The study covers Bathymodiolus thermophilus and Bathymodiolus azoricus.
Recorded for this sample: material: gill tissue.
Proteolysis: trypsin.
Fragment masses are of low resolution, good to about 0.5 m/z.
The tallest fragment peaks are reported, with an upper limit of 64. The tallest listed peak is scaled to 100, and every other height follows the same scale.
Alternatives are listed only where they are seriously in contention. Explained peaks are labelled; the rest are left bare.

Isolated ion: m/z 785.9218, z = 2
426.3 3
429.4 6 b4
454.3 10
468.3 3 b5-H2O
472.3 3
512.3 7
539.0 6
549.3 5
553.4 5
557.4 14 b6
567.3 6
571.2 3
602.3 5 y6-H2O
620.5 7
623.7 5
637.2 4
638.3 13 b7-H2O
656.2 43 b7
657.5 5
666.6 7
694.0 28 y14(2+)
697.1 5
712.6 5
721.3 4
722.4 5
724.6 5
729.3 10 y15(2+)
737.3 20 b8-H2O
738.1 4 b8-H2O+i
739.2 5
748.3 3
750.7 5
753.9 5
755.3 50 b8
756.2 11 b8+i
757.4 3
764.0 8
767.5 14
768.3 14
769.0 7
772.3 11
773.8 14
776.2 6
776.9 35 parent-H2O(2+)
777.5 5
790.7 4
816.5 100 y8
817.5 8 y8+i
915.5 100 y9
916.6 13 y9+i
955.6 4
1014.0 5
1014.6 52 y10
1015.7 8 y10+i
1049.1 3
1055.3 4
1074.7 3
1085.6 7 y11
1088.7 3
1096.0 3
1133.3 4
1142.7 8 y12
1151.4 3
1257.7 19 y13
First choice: IAEN[+0.9840]GAVVPVTVDASK [very high]
Modifications: deamidation on N4
Formula: C68H115N17O25
Calculated monoisotopic mass: 1569.8250 Da
Error: +2.6 ppm
Explained intensity: 70%
Backbone bonds with an ion: 8 of 15